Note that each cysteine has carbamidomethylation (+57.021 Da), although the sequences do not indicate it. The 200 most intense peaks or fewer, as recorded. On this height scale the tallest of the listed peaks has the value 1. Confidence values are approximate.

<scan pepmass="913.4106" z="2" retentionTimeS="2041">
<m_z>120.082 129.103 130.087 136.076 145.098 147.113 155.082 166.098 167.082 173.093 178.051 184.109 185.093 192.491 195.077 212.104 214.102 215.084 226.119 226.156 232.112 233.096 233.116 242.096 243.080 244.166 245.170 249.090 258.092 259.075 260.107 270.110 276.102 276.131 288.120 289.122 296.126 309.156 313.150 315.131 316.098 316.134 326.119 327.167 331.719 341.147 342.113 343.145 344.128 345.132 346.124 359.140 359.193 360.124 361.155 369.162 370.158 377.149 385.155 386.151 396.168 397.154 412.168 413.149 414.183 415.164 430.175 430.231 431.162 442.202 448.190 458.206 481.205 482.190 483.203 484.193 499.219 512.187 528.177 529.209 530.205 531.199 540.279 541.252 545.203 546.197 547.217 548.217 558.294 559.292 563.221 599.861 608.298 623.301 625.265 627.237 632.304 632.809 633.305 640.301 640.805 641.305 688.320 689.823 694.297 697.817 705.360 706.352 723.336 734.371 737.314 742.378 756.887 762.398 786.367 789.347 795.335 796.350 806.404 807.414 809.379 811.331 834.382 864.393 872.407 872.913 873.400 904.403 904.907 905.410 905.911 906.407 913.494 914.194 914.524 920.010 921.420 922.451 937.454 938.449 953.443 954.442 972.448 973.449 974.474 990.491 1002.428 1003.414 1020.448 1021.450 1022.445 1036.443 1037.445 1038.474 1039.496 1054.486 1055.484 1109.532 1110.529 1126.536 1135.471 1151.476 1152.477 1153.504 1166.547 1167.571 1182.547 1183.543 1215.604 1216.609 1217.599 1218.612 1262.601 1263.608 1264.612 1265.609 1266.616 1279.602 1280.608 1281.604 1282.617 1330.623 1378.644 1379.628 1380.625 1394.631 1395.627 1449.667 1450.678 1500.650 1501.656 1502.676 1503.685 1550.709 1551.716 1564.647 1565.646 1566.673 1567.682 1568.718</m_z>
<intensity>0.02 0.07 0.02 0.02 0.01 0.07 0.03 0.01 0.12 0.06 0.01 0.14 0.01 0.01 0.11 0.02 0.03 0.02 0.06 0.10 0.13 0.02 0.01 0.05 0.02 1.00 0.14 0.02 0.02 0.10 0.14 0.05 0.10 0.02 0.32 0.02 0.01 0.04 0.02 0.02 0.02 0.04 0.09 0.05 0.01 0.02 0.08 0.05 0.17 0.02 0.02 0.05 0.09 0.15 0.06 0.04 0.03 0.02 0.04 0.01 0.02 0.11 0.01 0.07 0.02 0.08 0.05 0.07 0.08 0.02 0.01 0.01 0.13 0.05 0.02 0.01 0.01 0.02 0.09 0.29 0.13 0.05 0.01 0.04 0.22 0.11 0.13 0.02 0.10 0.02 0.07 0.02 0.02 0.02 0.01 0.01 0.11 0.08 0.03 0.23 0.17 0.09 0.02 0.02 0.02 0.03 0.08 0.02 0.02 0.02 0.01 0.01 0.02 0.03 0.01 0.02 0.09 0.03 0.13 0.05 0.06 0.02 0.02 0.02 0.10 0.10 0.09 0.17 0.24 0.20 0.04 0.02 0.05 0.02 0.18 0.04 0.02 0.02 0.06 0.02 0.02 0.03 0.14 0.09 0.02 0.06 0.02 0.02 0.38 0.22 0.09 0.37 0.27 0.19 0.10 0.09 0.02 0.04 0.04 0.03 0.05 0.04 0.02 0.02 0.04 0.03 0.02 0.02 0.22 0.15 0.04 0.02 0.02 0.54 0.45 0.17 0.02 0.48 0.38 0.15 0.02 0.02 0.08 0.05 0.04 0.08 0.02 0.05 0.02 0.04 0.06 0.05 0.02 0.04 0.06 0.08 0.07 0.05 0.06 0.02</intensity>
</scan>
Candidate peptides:
1. QMTADPGATM[Oxidation]TFQADPK: tentative
2. QM[Oxidation]TADPGATMTFQADPK: tentative
Precursor neutral mass: 1824.807 Da
Peak labels (best match):
y2: 244.166
y12: 1279.602
y12 isotope: 1280.608
internal-TAD: 288.120
b5-H2O: 529.209
p-NH3++: 904.907
y12++: 640.301
y12-CH4SO: 1215.604
p-NH3++ isotope: 905.410
y12++ isotope: 640.805
b3-NH3: 344.128
p-H2O++: 904.403
y12-CH4SO isotope: 1216.609
y12 2nd isotope: 1281.604
y2 isotope: 245.170
b2: 260.107
y7: 806.404
b5: 547.217
a2: 232.112
y5: 558.294
y2-H2O: 226.156
y12++ 2nd isotope: 641.305
y9: 1054.486
y3: 359.193
y6: 705.360
b4-NH3: 415.164
b15-H2O: 1564.647
y13: 1394.631
b15-H2O isotope: 1565.646
y1-H2O: 129.103
y1: 147.113
y4: 430.231
internal-PGA: 226.119
b3: 361.155
y9-CH4SO: 990.491
internal-PGAT: 327.167
internal-DPG: 270.110
b3-H2O: 343.145
y7 isotope: 807.414
b2-H2O: 242.096
p-NH3++ 2nd isotope: 905.911
y13++: 697.817
b4-H2O: 414.183
y13 isotope: 1395.627
y11: 1182.547
y9 isotope: 1055.484
internal-QAD: 315.131
y13-CH4SO: 1330.623
y5 isotope: 559.292
y8: 953.443
b3-NH3 isotope: 345.132
p-NH3++ 3rd isotope: 906.407
b5 isotope: 548.217
y11 isotope: 1183.543
b2-NH3: 243.080
immonium F: 120.082
internal-TAD isotope: 289.122
y12 3rd isotope: 1282.617
y1-NH3: 130.087
internal-GATM[Oxidation]: 377.149
internal-ADPG: 341.147
y5-H2O: 540.279
a2 isotope: 233.116

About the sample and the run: Material from Homo sapiens was analysed. Precursors were fragmented using HCD.